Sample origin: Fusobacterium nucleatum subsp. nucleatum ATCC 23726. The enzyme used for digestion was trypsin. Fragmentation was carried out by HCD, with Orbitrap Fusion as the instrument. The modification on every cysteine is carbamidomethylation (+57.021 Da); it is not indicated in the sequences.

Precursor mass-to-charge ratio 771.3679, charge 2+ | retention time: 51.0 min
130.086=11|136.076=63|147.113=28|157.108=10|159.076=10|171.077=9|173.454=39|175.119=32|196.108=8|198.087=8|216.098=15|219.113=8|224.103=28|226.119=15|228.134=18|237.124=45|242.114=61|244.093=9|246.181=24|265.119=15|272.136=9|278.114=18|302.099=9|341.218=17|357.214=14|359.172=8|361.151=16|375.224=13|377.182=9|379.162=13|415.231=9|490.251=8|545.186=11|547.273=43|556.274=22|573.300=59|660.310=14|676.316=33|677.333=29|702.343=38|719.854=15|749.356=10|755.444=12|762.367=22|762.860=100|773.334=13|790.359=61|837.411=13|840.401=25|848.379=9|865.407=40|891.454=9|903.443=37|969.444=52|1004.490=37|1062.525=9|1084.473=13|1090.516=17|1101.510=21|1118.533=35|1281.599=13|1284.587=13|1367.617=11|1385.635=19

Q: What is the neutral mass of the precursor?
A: 1540.721 Da = 2 × (m/z − 1.00728).

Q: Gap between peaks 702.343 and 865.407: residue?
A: A difference of 163.064 is observed; it matches tyrosine (Y), residue mass 163.063.

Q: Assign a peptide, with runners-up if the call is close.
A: RTSLDEYPQYNR - 99%

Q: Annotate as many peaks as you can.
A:
  136.076 Imm-Y
  157.108 y1-H2O
  175.119 y1
  226.119 int PQ
  272.136 y2-NH3
  278.114 int YN
  556.274 b5-NH3
  573.300 b5
  660.310 y5-NH3
  677.333 y5
  702.343 b6
  762.367 parent-H2O 2+
  762.860 parent-NH3 2+
  837.411 a7
  840.401 y6
  848.379 b7-NH3
  865.407 b7
  969.444 y7
  1062.525 a9
  1084.473 y8
  1090.516 b9
  1284.587 y10
  1367.617 b11
  1385.635 y11
Probably co-isolated: ASTYNTLNEGDEVK [z=2] - y1 147.113, b2 159.076, y2 246.181, y3 375.224, y4 490.251, y5 547.273, y6 676.316, y7 790.359, y8 903.443, y9 1004.490, y10 1118.533, y11 1281.599